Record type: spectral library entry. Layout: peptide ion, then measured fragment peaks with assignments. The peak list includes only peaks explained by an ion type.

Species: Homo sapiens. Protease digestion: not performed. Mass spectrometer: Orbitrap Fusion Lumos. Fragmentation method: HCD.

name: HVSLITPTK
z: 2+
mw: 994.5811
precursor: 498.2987
peaks:
  110.071: 48  # immonium H
  129.102: 61  # y1-H2O
  130.086: 10  # y1-NH3
  147.113: 17  # y1
  171.113: 5  # TP-CO internal
  199.108: 11  # TP internal
  201.124: 10  # SL internal
  209.140: 87  # a2
  215.140: 7  # IT internal
  230.150: 7  # y2-H2O
  237.135: 61  # b2
  248.160: 6  # y2
  324.167: 8  # b3
  327.202: 10  # y3-H2O
  345.213: 69  # y3
  419.239: 6  # b4-H2O
  437.250: 8  # b4
  446.262: 24  # y4
  489.293: 15  # p-H2O 2+
  550.335: 12  # b5
  559.345: 7  # y5
  633.371: 23  # b6-H2O
  651.385: 21  # b6
  741.456: 6  # y7-H2O
  759.461: 100  # y7
  858.531: 40  # y8
Certainty: confident

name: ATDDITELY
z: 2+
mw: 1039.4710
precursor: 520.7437
peaks:
  136.076: 58  # immonium Y
  145.097: 7  # a2
  173.092: 9  # b2
  182.081: 100  # y1
  295.165: 23  # y2
  332.109: 14  # TDD internal
  344.145: 5  # DDI internal
  344.181: 12  # ITE internal
  403.146: 31  # b4
  445.194: 7  # TDDI internal
  488.236: 11  # a5
  498.218: 5  # b5-H2O
  516.231: 11  # b5
  599.268: 15  # b6-H2O
  617.274: 6  # b6
  728.310: 23  # b7-H2O
  746.321: 14  # b7
  841.396: 4  # b8-H2O
Certainty: confident

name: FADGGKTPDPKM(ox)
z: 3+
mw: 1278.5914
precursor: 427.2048
peaks:
  120.081: 100  # immonium F
  166.053: 13  # y1
  186.124: 9  # GK internal
  187.071: 4  # AD internal
  191.118: 33  # a2
  213.087: 4  # PD internal
  219.112: 10  # b2
  226.155: 40  # PK internal
  243.145: 3  # GGK internal
  294.147: 7  # y2
  302.144: 4  # y5 2+
  327.203: 11  # y3-CH4SO
  334.139: 2  # b3
  344.192: 4  # GGKT internal
  358.171: 8  # DGGK internal
  391.201: 51  # y3
  421.531: 3  # p-NH3 3+
  473.737: 2  # y9 2+
  474.241: 3  # y9 2+ 13C
  499.255: 2  # y10-CH4SO 2+
  531.254: 5  # y10 2+
  539.280: 3  # y5-CH4SO
  603.281: 11  # y5
  704.329: 3  # y6
Certainty: confident

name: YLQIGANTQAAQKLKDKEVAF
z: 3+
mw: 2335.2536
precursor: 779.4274
peaks:
  120.081: 14  # immonium F
  136.076: 50  # immonium Y
  166.086: 9  # y1
  214.155: 15  # LQ-CO internal
  242.150: 22  # LQ internal
  249.160: 77  # a2
  277.155: 33  # b2
  405.213: 63  # b3
  738.413: 8  # y13 2+
  788.946: 8  # y14 2+
  836.440: 10  # y7
  845.957: 16  # y15 2+
  846.461: 19  # y15 2+ 13C
  881.479: 17  # y16 2+
  900.983: 7  # y17-H2O 2+
  901.479: 9  # y17-NH3 2+
  909.989: 79  # y17 2+
  910.491: 100  # y17 2+ 13C
  958.024: 7  # y18-NH3 2+
  966.534: 47  # y18 2+
  967.032: 63  # y18 2+ 13C
  1021.554: 7  # y19-H2O 2+
  1022.047: 25  # y19-NH3 2+
  1030.571: 26  # y19 2+
  1347.761: 9  # y12
Certainty: confident

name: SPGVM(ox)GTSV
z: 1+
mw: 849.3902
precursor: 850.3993
peaks:
  157.097: 38  # a2
  185.092: 27  # b2
  187.108: 21  # y2-H2O
  242.113: 100  # b3
  306.112: 25  # M(ox)GT internal
  313.187: 71  # a4
  341.182: 40  # b4
  401.184: 14  # PGVM(ox) internal
  424.220: 30  # b5-CH4SO
  470.207: 32  # b5-H2O
  481.241: 17  # b6-CH4SO
  488.216: 48  # b5
  492.212: 22  # y5-H2O
  510.224: 27  # y5
  545.237: 15  # b6
  582.290: 23  # b7-CH4SO
  628.275: 25  # b7-H2O
  646.287: 27  # b7
  699.367: 24  # y8-CH4SO
  763.364: 44  # y8
  786.402: 59  # p-CH4SO
  832.393: 16  # p-H2O
Certainty: confident